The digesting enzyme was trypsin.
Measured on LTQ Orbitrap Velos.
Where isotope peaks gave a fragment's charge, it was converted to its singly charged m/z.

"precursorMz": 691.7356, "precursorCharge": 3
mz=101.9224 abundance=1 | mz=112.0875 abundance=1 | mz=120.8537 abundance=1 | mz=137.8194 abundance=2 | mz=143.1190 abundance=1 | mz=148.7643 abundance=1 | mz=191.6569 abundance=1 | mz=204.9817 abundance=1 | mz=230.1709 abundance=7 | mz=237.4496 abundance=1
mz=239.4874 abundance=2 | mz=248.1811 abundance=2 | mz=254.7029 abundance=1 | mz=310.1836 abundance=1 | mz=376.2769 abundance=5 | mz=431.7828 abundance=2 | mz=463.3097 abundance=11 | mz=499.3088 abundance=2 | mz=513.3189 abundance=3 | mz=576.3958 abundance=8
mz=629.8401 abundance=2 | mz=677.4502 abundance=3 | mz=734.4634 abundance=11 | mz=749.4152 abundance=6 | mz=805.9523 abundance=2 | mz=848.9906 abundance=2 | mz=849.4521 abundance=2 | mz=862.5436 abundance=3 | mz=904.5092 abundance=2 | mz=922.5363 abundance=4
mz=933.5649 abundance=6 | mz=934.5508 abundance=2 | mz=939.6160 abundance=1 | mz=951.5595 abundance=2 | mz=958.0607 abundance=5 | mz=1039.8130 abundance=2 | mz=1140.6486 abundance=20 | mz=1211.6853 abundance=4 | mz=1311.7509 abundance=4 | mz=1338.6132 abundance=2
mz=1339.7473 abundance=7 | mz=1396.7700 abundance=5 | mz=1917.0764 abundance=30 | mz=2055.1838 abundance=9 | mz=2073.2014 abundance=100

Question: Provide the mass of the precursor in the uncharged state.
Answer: Using (m/z − 1.00728) × 3, the mass is 2072.185 Da.

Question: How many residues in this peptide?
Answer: The peptide is 13 residues long.

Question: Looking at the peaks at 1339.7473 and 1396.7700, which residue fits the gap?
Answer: Gap: 57.0227 | Match: glycine (G) | Residue mass: 57.0215

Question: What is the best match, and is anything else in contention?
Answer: (+229.16)-FK(+229.16)GAYDAQGTLSK(+229.16) (confidence 0.99)

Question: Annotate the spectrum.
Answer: {"whole tag": 230.1709, "y1": 376.2769, "b4++": 431.7828, "y2": 463.3097, "b5++": 513.3189, "y3": 576.3958, "y4": 677.4502, "y5": 734.4634, "b10++": 749.4152, "b11++": 805.9523, "y12++": 848.9906, "y7": 933.5649, "b6": 1140.6486, "b7": 1211.6853, "a8": 1311.7509, "b8": 1339.7473, "b9": 1396.7700, "p": 2073.2014}

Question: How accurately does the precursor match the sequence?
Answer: With a calculated m/z of 691.7364, the error comes to -1.2 ppm.